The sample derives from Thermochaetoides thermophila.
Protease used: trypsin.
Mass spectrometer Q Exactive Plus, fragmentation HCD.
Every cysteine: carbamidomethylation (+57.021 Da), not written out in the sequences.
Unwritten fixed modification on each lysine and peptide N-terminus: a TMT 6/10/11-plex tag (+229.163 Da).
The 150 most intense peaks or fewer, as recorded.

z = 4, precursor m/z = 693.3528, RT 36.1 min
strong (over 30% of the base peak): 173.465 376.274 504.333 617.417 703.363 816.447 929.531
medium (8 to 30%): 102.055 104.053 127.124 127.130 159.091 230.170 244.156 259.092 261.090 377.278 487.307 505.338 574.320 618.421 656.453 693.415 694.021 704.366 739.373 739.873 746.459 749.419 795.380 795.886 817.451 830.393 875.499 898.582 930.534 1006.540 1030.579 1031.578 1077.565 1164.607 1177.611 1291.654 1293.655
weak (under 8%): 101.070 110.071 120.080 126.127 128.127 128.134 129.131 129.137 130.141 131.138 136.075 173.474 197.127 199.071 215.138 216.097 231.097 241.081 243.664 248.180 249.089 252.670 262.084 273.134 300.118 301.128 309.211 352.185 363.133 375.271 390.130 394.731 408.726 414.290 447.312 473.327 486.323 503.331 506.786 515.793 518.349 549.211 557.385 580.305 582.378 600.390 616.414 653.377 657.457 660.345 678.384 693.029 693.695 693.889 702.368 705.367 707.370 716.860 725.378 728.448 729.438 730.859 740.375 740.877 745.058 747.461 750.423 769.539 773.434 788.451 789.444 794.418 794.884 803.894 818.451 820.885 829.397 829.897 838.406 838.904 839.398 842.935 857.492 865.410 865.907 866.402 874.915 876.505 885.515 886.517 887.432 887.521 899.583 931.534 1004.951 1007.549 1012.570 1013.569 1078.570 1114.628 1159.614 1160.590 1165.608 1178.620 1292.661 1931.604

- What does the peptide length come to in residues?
  19 residues long.

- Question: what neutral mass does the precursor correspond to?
  The calculation (m/z − 1.00728) × 4 returns 2769.382 Da.

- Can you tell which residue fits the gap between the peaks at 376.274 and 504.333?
  The gap equals 128.059 and corresponds to glutamine (Q), which has a residue mass of 128.059.

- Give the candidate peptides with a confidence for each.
  LACEILTM[+15.9949]NWESAMEELQK - very high

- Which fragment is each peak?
    101.070 Q immonium
  102.055 E immonium
  104.053 M immonium
  126.127 tag reporter
  127.124 tag reporter
  127.130 tag reporter
  128.127 tag reporter
  128.134 tag reporter
  129.131 tag reporter
  129.137 tag reporter
  130.141 tag reporter
  131.138 tag reporter
  159.091 W immonium
  197.127 internal-LT-18
  215.138 internal-LT
  230.170 intact tag
  231.097 internal-EE-28
  241.081 internal-EE-18
  244.156 y2-17^2
  249.089 internal-TM[+15.9949]
  252.670 y2^2
  259.092 internal-EE
  261.090 internal-ME
  262.084 internal-M[+15.9949]N
  273.134 internal-NW-28
  301.128 internal-NW
  309.211 y3^2
  363.133 internal-TM[+15.9949]N
  376.274 y1
  377.278 y1 isotope
  390.130 internal-MEE
  414.290 b2
  486.323 y2-18
  487.307 y2-17
  504.333 y2
  505.338 y2 isotope
  549.211 internal-TM[+15.9949]NW
  574.320 b3
  600.390 y3-17
  617.417 y3
  618.421 y3 isotope
  703.363 b4
  704.366 b4 isotope
  705.367 b4 2nd isotope
  728.448 y4-18
  729.438 y4-17
  746.459 y4
  747.461 y4 isotope
  788.451 a5
  816.447 b5
  817.451 b5 isotope
  818.451 b5 2nd isotope
  857.492 y5-18
  875.499 y5
  876.505 y5 isotope
  929.531 b6
  930.534 b6 isotope
  931.534 b6 2nd isotope
  1006.540 y6
  1007.549 y6 isotope
  1012.570 b7-18
  1013.569 b7-18 isotope
  1030.579 b7
  1031.578 b7 isotope
  1164.607 y8
  1165.608 y8 isotope
  1177.611 b8
  1178.620 b8 isotope
  1291.654 b9
  1292.661 b9 isotope
  1293.655 y9

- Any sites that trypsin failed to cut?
  None were missed.

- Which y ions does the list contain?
  y1, y2, y3, y4, y5, y6, y8 and y9.